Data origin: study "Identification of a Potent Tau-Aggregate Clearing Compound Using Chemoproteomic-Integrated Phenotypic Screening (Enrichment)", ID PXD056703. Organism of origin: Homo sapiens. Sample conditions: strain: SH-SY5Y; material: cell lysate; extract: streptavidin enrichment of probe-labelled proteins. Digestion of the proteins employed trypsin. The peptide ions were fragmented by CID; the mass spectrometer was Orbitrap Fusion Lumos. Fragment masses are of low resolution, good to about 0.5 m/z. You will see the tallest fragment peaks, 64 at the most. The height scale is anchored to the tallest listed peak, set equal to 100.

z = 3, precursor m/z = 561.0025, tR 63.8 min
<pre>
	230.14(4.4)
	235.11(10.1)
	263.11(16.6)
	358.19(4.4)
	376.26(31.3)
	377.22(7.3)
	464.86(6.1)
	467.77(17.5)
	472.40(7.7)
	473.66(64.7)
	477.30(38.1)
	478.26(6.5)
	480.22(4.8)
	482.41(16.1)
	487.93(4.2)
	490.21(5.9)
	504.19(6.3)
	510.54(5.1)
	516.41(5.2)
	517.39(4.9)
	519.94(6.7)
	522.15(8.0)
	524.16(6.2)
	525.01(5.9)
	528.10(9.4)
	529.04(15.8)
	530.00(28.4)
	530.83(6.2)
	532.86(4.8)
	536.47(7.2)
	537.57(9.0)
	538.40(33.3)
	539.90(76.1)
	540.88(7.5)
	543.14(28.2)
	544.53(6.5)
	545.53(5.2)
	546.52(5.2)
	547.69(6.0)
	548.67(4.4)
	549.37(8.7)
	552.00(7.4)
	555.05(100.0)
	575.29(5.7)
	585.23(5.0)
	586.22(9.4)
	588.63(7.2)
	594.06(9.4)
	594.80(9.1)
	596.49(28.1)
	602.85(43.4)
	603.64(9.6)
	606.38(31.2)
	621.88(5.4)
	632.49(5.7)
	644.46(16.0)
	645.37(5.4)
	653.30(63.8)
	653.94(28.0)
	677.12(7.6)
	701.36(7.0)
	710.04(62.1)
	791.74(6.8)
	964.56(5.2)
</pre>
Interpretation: VYINLDK[TMT6plex]ETK[TMT6plex]
Confidence: almost certain
PTMs: a TMT 6/10/11-plex tag on K7 and a TMT 6/10/11-plex tag on K10
Monoisotopic mass: 1679.9864 Da
Error: -0.4 ppm
Precursor neutral mass: 1679.986 Da
Order taken from the database: I3-N4
Fragment ions:
555.05  prec-H2O^3+
539.90  y5^2+
473.66  y8^3+
653.30  y7^2+ or b9^2+
710.04  y8^2+
602.85  b8^2+
477.30  y2
538.40  b7^2+
376.26  y1
606.38  y3
596.49  y6^2+
263.11  b2
482.41  y4^2+
644.46  b9-H2O^2+ or y7-H2O^2+
235.11  a2
528.10  y9^3+
594.06  b8-H2O^2+
377.22  y1 M+1
478.26  y2 M+1
490.21  b4